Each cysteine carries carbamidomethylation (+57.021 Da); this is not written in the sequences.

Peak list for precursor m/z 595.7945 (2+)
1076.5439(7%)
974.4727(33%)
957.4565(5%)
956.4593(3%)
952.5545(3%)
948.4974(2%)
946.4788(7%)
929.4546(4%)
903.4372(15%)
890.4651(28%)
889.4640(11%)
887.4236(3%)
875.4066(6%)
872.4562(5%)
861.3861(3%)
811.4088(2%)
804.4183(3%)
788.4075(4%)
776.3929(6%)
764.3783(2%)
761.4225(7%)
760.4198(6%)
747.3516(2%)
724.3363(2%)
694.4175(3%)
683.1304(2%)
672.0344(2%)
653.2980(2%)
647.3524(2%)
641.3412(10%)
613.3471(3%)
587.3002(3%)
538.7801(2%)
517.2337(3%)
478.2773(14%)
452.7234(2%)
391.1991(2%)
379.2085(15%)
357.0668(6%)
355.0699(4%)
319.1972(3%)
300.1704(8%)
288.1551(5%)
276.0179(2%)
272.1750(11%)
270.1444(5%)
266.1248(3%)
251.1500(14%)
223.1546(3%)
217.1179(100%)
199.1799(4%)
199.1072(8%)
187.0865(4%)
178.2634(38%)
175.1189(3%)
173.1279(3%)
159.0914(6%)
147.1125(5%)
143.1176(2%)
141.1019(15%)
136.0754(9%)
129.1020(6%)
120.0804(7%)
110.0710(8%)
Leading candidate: LHQVYFDAPT (confident)
Calculated mass: 1189.5768 Da | Mass error: -2.0 ppm | Matched intensity: 52% | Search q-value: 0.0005 | Stretches of unproven order: L1-H2, P9-T10
Peak identities:
y(2)	217.1179
b(8)	974.4727
b(7)	903.4372
b(3)	379.2085
b(2)	251.1500
b(4)	478.2773
b(5)	641.3412
Imm-Y	136.0754
Imm-H	110.0710
y(2)-18	199.1072
a(8)	946.4788
Imm-F	120.0804
y(3)-18	270.1444
y(3)	288.1551
b(6)	788.4075
b(8)-18	956.4593
int(HQ)	266.1248
a(5)	613.3471
a(2)	223.1546
int(QVY)	391.1991

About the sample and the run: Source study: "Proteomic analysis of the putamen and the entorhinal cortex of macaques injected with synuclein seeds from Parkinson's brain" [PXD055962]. Recorded for this sample: organism: Papio (baboon). The proteins were cleaved with trypsin. These are HCD spectra acquired on Orbitrap Fusion Lumos.